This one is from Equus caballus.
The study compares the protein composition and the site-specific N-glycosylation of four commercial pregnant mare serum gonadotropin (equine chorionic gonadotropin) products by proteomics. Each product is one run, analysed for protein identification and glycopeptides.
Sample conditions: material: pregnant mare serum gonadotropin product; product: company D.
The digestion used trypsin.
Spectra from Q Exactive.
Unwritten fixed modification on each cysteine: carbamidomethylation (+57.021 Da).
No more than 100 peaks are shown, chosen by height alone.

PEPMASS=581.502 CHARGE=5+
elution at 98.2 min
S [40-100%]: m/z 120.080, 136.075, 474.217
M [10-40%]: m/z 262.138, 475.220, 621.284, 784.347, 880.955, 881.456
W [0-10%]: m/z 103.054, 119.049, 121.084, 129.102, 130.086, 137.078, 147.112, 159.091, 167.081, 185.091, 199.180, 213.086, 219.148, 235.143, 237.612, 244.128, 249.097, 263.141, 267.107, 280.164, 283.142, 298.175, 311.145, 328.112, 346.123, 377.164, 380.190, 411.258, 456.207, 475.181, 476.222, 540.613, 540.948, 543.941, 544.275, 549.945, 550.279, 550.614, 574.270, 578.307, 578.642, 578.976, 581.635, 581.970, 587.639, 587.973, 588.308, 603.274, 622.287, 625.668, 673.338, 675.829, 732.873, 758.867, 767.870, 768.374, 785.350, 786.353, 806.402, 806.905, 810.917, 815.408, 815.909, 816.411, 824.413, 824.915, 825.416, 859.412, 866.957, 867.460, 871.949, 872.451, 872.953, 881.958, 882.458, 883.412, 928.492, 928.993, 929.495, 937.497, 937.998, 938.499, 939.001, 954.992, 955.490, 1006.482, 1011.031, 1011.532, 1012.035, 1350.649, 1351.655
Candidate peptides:
* EHIGHVWFTKDPSIILFVYFPDDK [near certain]
Formula: C141H199N31O36
Monoisotopic mass: 2902.4694 Da
Explained intensity: 90%
Bonds covered: 18 of 23
Protein match: Lipocalin/cytosolic fatty-acid binding domain-containing protein (LOC100050100, A0A9L0RPN5)
Residues: 114-137
Taxon: Equus caballus
Precursor neutral mass: 2902.474 Da
Order not fixed by the main ion series: E1-H2, G4-H5, T9-D11, P12-S13
Assigned peaks: 120.080: F immonium | 121.084: F immonium isotope | 129.102: y1-H2O | 130.086: y1-NH3 | 136.075: Y immonium | 137.078: Y immonium isotope | 147.112: y1 | 159.091: W immonium | 167.081: int(PS-H2O) | 185.091: int(PS) | 213.086: int(DP) | 237.612: y4^2 | 244.128: y2-H2O | 249.097: b2-H2O | 262.138: y2 | 263.141: y2 isotope | 267.107: b2 | 280.164: int(PSI-H2O) | 298.175: int(PSI) | 311.145: y5^2 | 328.112: int(PDD) | 377.164: y3 | 380.190: b3 | 411.258: int(PSII) | 456.207: y4-H2O | 474.217: y4 | 475.181: int(FPDD) | 475.220: y4 isotope | 476.222: y4 2nd isotope | 549.945: b14^3 | 550.279: b14^3 isotope | 550.614: b14^3 2nd isotope | 574.270: b5 | 587.639: b15^3 | 587.973: b15^3 isotope | 588.308: b15^3 2nd isotope | 603.274: y5-H2O | 621.284: y5 | 622.287: y5 isotope | 673.338: b6 | 675.829: b11^2 | 758.867: b13-H2O^2 | 767.870: b13^2 | 768.374: b13^2 isotope | 784.347: y6 | 785.350: y6 isotope | 786.353: y6 2nd isotope | 815.408: b14-H2O^2 | 815.909: b14-H2O^2 isotope | 816.411: b14-H2O^2 2nd isotope | 824.413: b14^2 | 824.915: b14^2 isotope | 825.416: b14^2 2nd isotope | 859.412: b7 | 871.949: b15-H2O^2 | 872.451: b15-H2O^2 isotope | 872.953: b15-H2O^2 2nd isotope | 880.955: b15^2 | 881.456: b15^2 isotope | 881.958: b15^2 2nd isotope | 882.458: b15^2 3rd isotope | 883.412: y7 | 928.492: b16-H2O^2 | 928.993: b16-H2O^2 isotope | 929.495: b16-H2O^2 2nd isotope | 937.497: b16^2 | 937.998: b16^2 isotope | 938.499: b16^2 2nd isotope | 939.001: b16^2 3rd isotope | 1006.482: b8 | 1011.031: b17^2 | 1011.532: b17^2 isotope | 1012.035: b17^2 2nd isotope | 1350.649: b11 | 1351.655: b11 isotope